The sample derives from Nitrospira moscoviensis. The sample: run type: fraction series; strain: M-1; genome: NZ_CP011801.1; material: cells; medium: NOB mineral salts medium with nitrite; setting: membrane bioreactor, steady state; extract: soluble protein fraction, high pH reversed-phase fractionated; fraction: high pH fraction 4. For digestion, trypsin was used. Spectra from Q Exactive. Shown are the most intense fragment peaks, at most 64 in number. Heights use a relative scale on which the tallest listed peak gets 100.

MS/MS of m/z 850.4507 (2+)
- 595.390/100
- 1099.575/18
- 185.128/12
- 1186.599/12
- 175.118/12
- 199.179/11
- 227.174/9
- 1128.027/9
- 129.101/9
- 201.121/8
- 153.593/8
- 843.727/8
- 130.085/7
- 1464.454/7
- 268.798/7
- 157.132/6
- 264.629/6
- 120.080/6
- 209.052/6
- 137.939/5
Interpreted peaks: 157.132 (a2), 175.118 (y1), 185.128 (b2), 199.179 (internal LL-CO), 201.121 (internal SL), 227.174 (internal LL), 595.390 (y5), 1099.575 (y9), 1186.599 (y10)
Rank 1: LAESLSPYEDPPLLR - probable, 90%
Calculated monoisotopic mass: 1698.8829 Da
Share of listed intensity explained: 71%
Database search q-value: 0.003
Protein: Putative Helicase (C-terminal) (NITMOv2_2415, A0A0K2GCZ6)
Measured neutral mass: 1698.887 Da
Order taken from the database: L1-A2, E3-L5, P7-D10, P11-L14